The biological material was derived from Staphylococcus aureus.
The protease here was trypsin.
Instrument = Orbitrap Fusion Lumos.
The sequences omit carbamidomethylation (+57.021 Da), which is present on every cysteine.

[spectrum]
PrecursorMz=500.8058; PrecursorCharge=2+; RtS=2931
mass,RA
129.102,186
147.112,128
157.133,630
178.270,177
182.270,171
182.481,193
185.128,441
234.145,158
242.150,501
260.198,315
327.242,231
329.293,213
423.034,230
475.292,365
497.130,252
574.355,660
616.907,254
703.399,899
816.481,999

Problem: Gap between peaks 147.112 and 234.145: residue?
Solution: The residue matching the gap of 87.033 is serine (S), residue mass 87.032.

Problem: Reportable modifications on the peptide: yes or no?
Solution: No modifications to list.

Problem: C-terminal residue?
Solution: It is lysine (K).

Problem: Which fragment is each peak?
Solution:
m/z 147.112: y1 +K
m/z 234.145: y2 +S
m/z 475.292: y4 +LQ
m/z 574.355: y5 +V
m/z 703.399: y6 +E
m/z 816.481: y7 +I
m/z 185.128: b2 +AL
m/z 129.102: y1-H2O
m/z 157.133: a2
m/z 242.150: internal LQ

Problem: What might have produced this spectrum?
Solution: ALIEVLQSK
Confidence: 99%

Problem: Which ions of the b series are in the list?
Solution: b2.